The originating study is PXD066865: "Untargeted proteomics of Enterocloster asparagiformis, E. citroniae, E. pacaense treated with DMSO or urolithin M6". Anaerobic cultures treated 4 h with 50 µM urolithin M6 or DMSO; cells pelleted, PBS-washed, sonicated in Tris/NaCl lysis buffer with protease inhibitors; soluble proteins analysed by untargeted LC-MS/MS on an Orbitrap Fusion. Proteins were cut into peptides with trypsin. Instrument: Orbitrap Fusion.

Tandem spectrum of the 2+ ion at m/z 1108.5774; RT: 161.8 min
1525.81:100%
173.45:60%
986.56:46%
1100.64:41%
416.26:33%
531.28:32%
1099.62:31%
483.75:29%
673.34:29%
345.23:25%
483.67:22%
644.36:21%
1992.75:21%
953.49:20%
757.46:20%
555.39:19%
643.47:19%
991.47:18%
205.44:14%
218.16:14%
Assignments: y3 +GLR = 345.23, y4 +A = 416.26, y5 +D = 531.28, y6 +L = 644.36, y7 +L = 757.46, y9 +QT = 986.56, y14 = 1525.81
Proposed peptide: VLTEM[Oxidation]TPDDVIQTLLDAGLR - good
PTMs: oxidation on M5
Error: -0.2 ppm
Intensity explained: 45%
Bond coverage: 7 of 19
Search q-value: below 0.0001
Neutral mass: 2215.140 Da